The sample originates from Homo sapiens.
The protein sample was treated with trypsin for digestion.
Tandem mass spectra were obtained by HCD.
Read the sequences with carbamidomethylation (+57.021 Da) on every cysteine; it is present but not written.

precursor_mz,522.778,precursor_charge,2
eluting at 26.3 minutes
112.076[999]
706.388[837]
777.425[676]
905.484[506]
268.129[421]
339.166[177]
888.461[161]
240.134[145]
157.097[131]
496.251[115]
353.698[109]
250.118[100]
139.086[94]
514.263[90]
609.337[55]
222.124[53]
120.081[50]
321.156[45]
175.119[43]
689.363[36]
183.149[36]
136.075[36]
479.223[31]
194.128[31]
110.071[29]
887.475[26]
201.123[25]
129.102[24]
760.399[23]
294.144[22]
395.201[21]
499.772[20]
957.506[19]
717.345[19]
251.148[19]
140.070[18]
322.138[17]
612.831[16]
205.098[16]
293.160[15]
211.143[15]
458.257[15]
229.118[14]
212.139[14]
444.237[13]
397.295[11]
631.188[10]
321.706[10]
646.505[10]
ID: [Acetyl]-PQAPITGYR
Estimated probability: 99%
Alternative assignments: n/a
Modifications: acetylation on the N-terminus
Chemical formula: C47H73N13O14
Intensity explained: 88%
Bond coverage: 7 of 8
Species: Homo sapiens
Precursor neutral mass: 1043.541 Da
Order taken from the database: G7-Y8
Ions assigned: a1 112.076 | immonium Y 136.075 | b1 140.070 | y1 175.119 | PI-CO internal 183.149 | PI internal 211.143 | a2 240.134 | b2-H2O 250.118 | b2 268.129 | b3-H2O 321.156 | b3-NH3 322.138 | b3 339.166 | y6++ 353.698 | y3 395.201 | y8-H2O++ 444.237 | y4-NH3 479.223 | y4 496.251 | p-NH3++ 514.263 | y5 609.337 | b7-H2O 689.363 | y6 706.388 | y7-NH3 760.399 | y7 777.425 | y8-H2O 887.475 | y8-NH3 888.461 | y8 905.484